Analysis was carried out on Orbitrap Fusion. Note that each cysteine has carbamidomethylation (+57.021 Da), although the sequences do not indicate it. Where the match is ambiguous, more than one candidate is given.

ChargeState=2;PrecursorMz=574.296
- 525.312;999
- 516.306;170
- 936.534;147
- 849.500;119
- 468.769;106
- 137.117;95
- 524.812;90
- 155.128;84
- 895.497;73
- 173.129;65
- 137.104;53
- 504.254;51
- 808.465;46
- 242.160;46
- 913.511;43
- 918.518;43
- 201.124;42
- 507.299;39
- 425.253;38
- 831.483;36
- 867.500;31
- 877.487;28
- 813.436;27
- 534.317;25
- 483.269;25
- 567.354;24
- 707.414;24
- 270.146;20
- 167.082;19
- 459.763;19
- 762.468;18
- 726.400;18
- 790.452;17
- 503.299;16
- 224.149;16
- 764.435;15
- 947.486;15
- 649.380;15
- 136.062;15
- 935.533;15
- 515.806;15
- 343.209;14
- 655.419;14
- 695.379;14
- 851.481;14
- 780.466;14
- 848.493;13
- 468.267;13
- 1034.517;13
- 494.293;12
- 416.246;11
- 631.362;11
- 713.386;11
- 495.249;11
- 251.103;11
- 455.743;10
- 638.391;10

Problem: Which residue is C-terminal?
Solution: Lysine, written K.

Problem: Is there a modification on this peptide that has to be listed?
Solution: Affirmative: a heavy SILAC label on R5, phosphorylation on S7 and a heavy SILAC label on K10.

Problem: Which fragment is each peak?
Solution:
y1 +K[Label:13C(6)15N(2)]: 155.128
y2 +S: 242.160
y3 +T: 343.209
y8: 947.486
y9 +S: 1034.517
b2 +LS: 201.124
b5 +SLR[Label:13C(6)15N(4)]: 567.354
b6 +A: 638.391
y1-H2O: 137.117
y2-H2O: 224.149
y5-H3PO4: 483.269
y6-H3PO4: 649.380
y7-H3PO4: 762.468
y8-H3PO4: 849.500
y8-H3PO4^2: 425.253
y9-H3PO4: 936.534
y9-H3PO4^2: 468.769
b3-H2O: 270.146
b7-H3PO4: 707.414
b8-H3PO4: 808.465
b9-H3PO4: 895.497
a2: 173.129
p-H3PO4^2: 525.312

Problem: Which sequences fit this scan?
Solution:
1) LSSLR[Label:13C(6)15N(4)]AS[Phospho]TSK[Label:13C(6)15N(2)], strong